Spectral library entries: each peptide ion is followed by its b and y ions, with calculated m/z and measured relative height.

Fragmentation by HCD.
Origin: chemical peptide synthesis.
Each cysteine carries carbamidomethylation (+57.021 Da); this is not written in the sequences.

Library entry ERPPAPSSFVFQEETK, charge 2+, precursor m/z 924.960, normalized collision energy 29
147.113 31 y1+
248.160 100 y2+
286.151 85 b2+
377.203 31 y3+
485.243 15 b9++
506.246 38 y4+
534.777 23 b10++
551.294 38 b5+
634.304 23 y5+
672.341 15 b12++
736.862 31 b13++
781.373 46 y6+
782.388 62 y14++
801.383 15 b14++
851.907 23 b15++
860.439 54 y15++
880.441 15 y7+
969.479 31 b9+
1068.547 92 b10+
1215.616 62 b11+
1298.626 38 y11+
1343.674 46 b12+
1472.717 46 b13+
1563.769 62 y14+
1601.759 54 b14+
1702.807 23 b15+

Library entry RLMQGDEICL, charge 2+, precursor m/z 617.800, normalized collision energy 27
132.102 6 y1+
292.133 56 y2+
401.233 4 b3+
405.217 2 y3+
415.695 4 b7++
472.237 4 b8++
529.292 6 b4+
552.252 3 b9++
586.313 2 b5+
701.340 9 b6+
830.383 57 b7+
834.366 2 y7+
943.467 100 b8+
1103.497 13 b9+

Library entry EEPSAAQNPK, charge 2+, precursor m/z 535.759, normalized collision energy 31
244.166 4 y2+
259.092 8 b2+
358.208 4 y3+
406.717 100 y8++
486.267 4 y4+
557.304 12 y5+
628.341 18 y6+
715.373 26 y7+
812.426 32 y8+

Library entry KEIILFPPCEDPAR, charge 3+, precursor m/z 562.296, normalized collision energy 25
175.119 1 y1+
343.209 13 y3+
371.229 2 b3+
372.736 1 b6++
421.263 2 b7++
422.685 7 y7++
458.236 2 y4+
471.211 100 y8++
484.313 3 b4+
544.745 3 y9++
587.278 5 y5+
597.397 15 b5+
744.465 45 b6+
747.309 5 y6+
844.362 27 y7+
941.415 7 y8+

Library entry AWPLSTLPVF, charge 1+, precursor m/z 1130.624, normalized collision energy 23
355.176 1 b3+
362.207 12 y3+
468.261 5 b4+
475.292 8 y4+
555.293 3 b5+
576.339 1 y5+
656.340 8 b6+
663.371 3 y6+
769.424 100 b7+
866.477 4 b8+
873.508 39 y8+
965.545 19 b9+

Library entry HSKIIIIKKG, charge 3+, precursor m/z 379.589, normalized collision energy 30
177.100 2 b3++
204.134 100 y2+
223.160 6 y4++
225.098 50 b2+
233.642 18 b4++
279.702 20 y5++
290.184 41 b5++
332.229 88 y3+
336.244 12 y6++
346.726 9 b6++
353.193 48 b3+
445.313 81 y4+
466.277 60 b4+
500.350 6 y9++
558.397 72 y5+
579.361 38 b5+
671.481 14 y6+
692.445 12 b6+
784.565 3 y7+

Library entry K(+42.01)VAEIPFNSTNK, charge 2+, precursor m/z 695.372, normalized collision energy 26
147.113 2 y1+
261.156 2 y2+
270.181 42 b2+
341.218 17 b3+
362.203 2 y3+
449.235 2 y4+
470.261 29 b4+
471.258 2 b8++
563.278 5 y5+
583.345 19 b5+
807.400 100 y7+
920.484 20 y8+
1049.526 21 y9+
1120.563 90 y10+
1219.632 7 y11+